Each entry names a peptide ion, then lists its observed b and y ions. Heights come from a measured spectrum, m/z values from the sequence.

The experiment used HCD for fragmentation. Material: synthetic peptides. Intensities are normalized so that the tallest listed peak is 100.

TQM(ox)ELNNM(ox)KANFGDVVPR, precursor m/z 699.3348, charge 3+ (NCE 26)
#1 {175.119, 3} (y(1))
#2 {230.114, 57} (b(2))
#3 {272.172, 18} (y(2))
#4 {371.240, 11} (y(3))
#5 {377.149, 10} (b(3))
#6 {470.309, 17} (y(4))
#7 {506.192, 9} (b(4))
#8 {551.804, 4} (y(10) 2+)
#9 {585.336, 7} (y(5))
#10 {597.268, 5} (b(10) 2+)
#11 {619.276, 7} (b(5))
#12 {625.322, 12} (y(11) 2+)
#13 {642.357, 37} (y(6))
#14 {654.290, 9} (b(11) 2+)
#15 {682.343, 30} (y(12) 2+)
#16 {727.824, 6} (b(12) 2+)
#17 {733.319, 3} (b(6))
#18 {739.364, 30} (y(13) 2+)
#19 {789.425, 19} (y(7))
#20 {795.906, 29} (y(14) 2+)
#21 {860.428, 28} (y(15) 2+)
#22 {903.468, 27} (y(8))
#23 {933.945, 100} (y(16) 2+)
#24 {974.505, 15} (y(9))

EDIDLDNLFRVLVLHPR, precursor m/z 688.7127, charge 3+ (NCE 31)
#1 {175.119, 4} (y(1))
#2 {205.119, 7} (y(3) 2+)
#3 {245.077, 31} (b(2))
#4 {261.661, 1} (y(4) 2+)
#5 {272.172, 7} (y(2))
#6 {311.195, 2} (y(5) 2+)
#7 {358.161, 3} (b(3))
#8 {409.231, 10} (y(3))
#9 {473.188, 6} (b(4))
#10 {495.322, 7} (y(8) 2+)
#11 {522.315, 17} (y(4))
#12 {568.856, 13} (y(9) 2+)
#13 {616.301, 3} (b(10) 2+)
#14 {621.383, 22} (y(5))
#15 {625.398, 9} (y(10) 2+)
#16 {682.420, 39} (y(11) 2+)
#17 {734.467, 7} (y(6))
#18 {739.933, 66} (y(12) 2+)
#19 {796.475, 51} (y(13) 2+)
#20 {833.536, 3} (y(7))
#21 {853.989, 100} (y(14) 2+)
#22 {910.531, 26} (y(15) 2+)
#23 {968.044, 7} (y(16) 2+)

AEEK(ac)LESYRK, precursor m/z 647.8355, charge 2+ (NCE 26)
#1 {147.113, 6} (y(1))
#2 {201.087, 34} (b(2))
#3 {303.214, 10} (y(2))
#4 {330.130, 8} (b(3))
#5 {466.277, 12} (y(3))
#6 {483.274, 32} (y(7) 2+)
#7 {500.235, 34} (b(4))
#8 {547.796, 100} (y(8) 2+)
#9 {553.309, 50} (y(4))
#10 {574.783, 9} (b(9) 2+)
#11 {612.317, 25} (y(9) 2+)
#12 {613.319, 15} (b(5))
#13 {682.352, 83} (y(5))
#14 {742.362, 9} (b(6))
#15 {795.436, 77} (y(6))
#16 {965.541, 32} (y(7))
#17 {1094.584, 39} (y(8))
#18 {1148.558, 9} (b(9))

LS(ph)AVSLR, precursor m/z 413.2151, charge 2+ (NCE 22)
#1 {175.119, 11} (y(1))
#2 {237.655, 5} (y(4) 2+)
#3 {273.174, 2} (y(5) 2+)
#4 {281.090, 32} (b(2))
#5 {288.203, 8} (y(2))
#6 {352.127, 4} (b(3))
#7 {375.235, 98} (y(3))
#8 {451.195, 6} (b(4))
#9 {474.303, 62} (y(4))
#10 {545.341, 100} (y(5))
#11 {712.339, 66} (y(6))

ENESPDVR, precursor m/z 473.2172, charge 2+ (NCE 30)
#1 {175.119, 12} (y(1))
#2 {243.637, 21} (y(4) 2+)
#3 {244.093, 14} (b(2))
#4 {274.187, 100} (y(2))
#5 {287.153, 3} (y(5) 2+)
#6 {373.135, 3} (b(3))
#7 {389.214, 8} (y(3))
#8 {486.267, 89} (y(4))
#9 {573.299, 51} (y(5))
#10 {702.342, 26} (y(6))
#11 {816.385, 5} (y(7))

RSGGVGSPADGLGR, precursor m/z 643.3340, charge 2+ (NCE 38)
#1 {175.119, 19} (y(1))
#2 {402.246, 100} (y(4))
#3 {514.273, 3} (b(6))
#4 {556.278, 5} (b(13) 2+)
#5 {601.305, 16} (b(7))
#6 {685.363, 11} (y(7))
#7 {769.395, 5} (b(9))
#8 {829.416, 8} (y(9))
#9 {884.422, 59} (b(10))
#10 {941.444, 19} (b(11))
#11 {1042.528, 8} (y(12))
#12 {1054.528, 5} (b(12))
#13 {1111.549, 5} (b(13))
#14 {1129.560, 16} (y(13))